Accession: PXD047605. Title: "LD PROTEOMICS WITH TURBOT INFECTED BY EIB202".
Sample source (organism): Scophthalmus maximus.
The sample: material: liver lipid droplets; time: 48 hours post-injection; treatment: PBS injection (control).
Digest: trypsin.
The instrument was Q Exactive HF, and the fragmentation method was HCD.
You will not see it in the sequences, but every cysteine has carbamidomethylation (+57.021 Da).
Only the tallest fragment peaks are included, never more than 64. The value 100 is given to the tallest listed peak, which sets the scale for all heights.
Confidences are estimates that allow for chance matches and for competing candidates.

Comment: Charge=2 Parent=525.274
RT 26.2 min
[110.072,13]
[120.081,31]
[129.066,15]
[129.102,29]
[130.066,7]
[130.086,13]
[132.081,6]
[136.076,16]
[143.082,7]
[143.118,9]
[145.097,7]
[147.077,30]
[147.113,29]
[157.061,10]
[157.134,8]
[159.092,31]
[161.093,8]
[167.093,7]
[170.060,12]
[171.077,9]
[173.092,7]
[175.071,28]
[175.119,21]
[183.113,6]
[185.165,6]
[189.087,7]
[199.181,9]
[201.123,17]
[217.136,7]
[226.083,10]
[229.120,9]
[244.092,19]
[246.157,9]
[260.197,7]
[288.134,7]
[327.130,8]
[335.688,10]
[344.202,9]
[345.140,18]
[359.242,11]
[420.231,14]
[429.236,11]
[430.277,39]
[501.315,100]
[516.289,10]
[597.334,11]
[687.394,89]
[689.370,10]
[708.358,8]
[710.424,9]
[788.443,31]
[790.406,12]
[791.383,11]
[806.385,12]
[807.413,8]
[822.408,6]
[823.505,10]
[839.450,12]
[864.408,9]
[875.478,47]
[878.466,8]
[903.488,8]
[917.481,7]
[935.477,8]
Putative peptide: SSSTWAALAR 0.99
Elemental formula: C45H72N14O15 | Theoretical neutral mass: 1048.5302 Da | Intensity explained: 54% | Measured neutral mass: 1048.533 Da | Residues the ladder does not order: none
Fragment assignments: 175.119 y1 +R | 246.157 y2 +A | 359.242 y3 +L | 430.277 y4 +A | 501.315 y5 +A | 687.394 y6 +W | 344.202 y6++ | 788.443 y7 +T | 875.478 y8 +S | 175.071 b2 +SS | 335.688 y6-NH3++ | 429.236 y8-H2O++ | 157.061 b2-H2O | 244.092 b3-H2O | 345.140 b4-H2O | 147.077 a2 | 143.082 int AA | 161.093 int ST-CO | 171.077 int ST-H2O | 189.087 int ST | 288.134 int TW | 159.092 Imm-W